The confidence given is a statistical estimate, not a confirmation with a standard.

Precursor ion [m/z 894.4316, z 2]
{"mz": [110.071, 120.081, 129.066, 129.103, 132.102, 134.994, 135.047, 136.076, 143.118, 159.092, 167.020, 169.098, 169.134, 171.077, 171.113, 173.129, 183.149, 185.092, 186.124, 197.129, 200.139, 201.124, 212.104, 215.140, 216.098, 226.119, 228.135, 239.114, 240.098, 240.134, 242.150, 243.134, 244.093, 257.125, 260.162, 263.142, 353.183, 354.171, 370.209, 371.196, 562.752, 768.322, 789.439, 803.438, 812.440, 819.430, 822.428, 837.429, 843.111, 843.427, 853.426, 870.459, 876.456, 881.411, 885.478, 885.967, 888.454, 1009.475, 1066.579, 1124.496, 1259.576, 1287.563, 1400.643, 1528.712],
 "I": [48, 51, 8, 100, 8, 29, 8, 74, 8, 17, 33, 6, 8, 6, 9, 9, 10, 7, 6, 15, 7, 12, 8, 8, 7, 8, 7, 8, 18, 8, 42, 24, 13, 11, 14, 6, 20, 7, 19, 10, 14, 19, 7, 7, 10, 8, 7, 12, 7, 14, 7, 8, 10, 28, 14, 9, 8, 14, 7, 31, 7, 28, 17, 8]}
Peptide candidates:
1) ATNHTNEIQDYLQQL [0.99]
Mods: none
Theoretical neutral mass: 1786.8486 Da
Precursor error: +0.0 ppm
Explained intensity: 39%
Cleavages seen: 8 of 14
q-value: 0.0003
Protein's organism: Homo sapiens
Ion assignments: 132.102 = y1, 260.162 = y2, 768.322 = b7, 881.411 = b8, 1009.475 = b9, 1124.496 = b10, 562.752 = b10++, 1287.563 = b11, 1400.643 = b12, 1528.712 = b13, 242.150 = y2-H2O, 243.134 = y2-NH3, 370.209 = y3-H2O, 371.196 = y3-NH3, 110.071 = immonium H, 136.076 = immonium Y

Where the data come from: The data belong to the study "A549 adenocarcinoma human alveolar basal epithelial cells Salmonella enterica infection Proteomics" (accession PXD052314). Organisms in this study: Escherichia coli and Homo sapiens. Sample conditions: strain: A549; material: cells. A protease was not used on the sample before the peptides were measured. Fragment spectra were generated by HCD and measured on Orbitrap Exploris 480.